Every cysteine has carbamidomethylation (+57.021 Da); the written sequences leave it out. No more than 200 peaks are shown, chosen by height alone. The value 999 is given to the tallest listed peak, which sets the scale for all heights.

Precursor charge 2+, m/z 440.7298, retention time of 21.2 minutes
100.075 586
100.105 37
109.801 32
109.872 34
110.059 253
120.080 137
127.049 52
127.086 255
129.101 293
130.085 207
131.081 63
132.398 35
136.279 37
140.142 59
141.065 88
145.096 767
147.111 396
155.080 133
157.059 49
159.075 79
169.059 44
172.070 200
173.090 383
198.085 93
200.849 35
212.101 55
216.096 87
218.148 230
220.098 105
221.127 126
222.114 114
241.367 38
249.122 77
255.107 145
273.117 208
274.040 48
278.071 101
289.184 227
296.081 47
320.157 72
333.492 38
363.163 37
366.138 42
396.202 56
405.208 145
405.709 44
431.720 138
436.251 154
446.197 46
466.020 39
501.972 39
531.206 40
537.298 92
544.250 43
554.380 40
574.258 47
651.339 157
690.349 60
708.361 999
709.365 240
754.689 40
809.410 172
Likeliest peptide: ATGNTFAAK, near certain
Mods: none
Molecular formula: C38H61N11O13
Calculated mass: 879.4450 Da
Error: +0.0 ppm
Explained intensity: 73%
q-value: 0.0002
From protein: non-specific serine/threonine protein kinase (bma-unc-22, A0A0K0JSP5)
Protein positions: 5887-5895
Species: Brugia malayi
Observed mass: 879.445 Da
Residues the ladder does not order: none
Matched peaks: imm. F 120.080, y1-H2O 129.101, y1-NH3 130.085, int(TG-CO) 131.081, int(TG-H2O) 141.065, a2 145.096, y1 147.111, b2-H2O 155.080, int(TG) 159.075, int(GN) 172.070, b2 173.090, int(NT-H2O) 198.085, b3-H2O 212.101, int(NT) 216.096, y2 218.148, int(TF-CO) 221.127, int(TF) 249.122, int(TGN-H2O) 255.107, int(TGN) 273.117, y3 289.184, int(TFA) 320.157, int(NTF) 363.163, y8-H2O 2+ 396.202, y8 2+ 405.208, y8 2+ M+1 405.709, precursor-H2O 2+ 431.720, y4 436.251, y5 537.298, b6-H2O 574.258, y6 651.339, y7-H2O 690.349, y7 708.361, y7 M+1 709.365, y8 809.410

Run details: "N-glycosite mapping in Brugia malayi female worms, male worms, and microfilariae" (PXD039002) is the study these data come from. Organism of origin: Brugia malayi. Experimental condition: material: whole worms; time: adult male; treatment: PNGase F deglycosylation in 18O water; extract: total tryptic peptides (no enrichment). The digesting enzyme was trypsin. The experiment used Q Exactive as its mass spectrometer.